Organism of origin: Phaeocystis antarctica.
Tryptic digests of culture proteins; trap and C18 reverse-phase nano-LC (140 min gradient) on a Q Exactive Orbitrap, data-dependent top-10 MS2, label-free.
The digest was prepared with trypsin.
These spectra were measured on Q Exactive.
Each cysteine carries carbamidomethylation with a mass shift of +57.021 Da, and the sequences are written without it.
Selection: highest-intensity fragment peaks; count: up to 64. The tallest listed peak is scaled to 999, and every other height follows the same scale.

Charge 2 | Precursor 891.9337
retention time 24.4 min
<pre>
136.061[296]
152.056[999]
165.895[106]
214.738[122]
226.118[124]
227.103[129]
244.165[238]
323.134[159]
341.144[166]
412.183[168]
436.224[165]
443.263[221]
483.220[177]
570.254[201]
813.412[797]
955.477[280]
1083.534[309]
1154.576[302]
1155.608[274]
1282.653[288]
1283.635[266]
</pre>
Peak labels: 244.165 -> y2; 443.263 -> y4; 813.412 -> y8; 955.477 -> y10; 1083.534 -> y12; 1154.576 -> y13; 1282.653 -> y15; 341.144 -> b4-H2O; 412.183 -> b5-H2O; 483.220 -> b6-H2O; 226.118 -> internal QP; 570.254 -> internal PSADAQ
Best match: EGATAAGAAGAAAPSADAQPK (90%)
Theoretical neutral mass: 1781.8544 Da
Error: -0.9 ppm
Intensity explained: 57%
Bonds covered: 7 of 20
From protein: non-specific serine/threonine protein kinase (PANT1444_LOCUS16849, A0A7S0F5I5)
Position in protein: 326-346
Neutral mass: 1781.853 Da
Residues whose order the peaks leave open: E1-A6, G7-A8, G10-A11, P14-D17, A18-Q19, P20-K21